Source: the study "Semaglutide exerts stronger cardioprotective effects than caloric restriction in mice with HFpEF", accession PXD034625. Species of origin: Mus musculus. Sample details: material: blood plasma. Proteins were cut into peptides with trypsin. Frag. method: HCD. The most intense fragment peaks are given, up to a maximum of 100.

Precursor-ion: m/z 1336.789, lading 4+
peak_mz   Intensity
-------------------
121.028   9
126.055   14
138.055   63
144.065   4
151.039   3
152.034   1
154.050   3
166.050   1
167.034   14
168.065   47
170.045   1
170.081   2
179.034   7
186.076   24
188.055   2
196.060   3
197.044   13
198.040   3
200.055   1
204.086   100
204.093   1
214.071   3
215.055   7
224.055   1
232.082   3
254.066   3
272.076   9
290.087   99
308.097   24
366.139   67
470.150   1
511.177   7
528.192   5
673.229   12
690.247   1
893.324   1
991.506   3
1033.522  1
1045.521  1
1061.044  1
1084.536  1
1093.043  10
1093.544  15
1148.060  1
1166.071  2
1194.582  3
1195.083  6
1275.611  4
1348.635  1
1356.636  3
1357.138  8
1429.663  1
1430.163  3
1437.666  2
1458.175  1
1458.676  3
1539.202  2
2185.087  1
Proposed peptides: unknown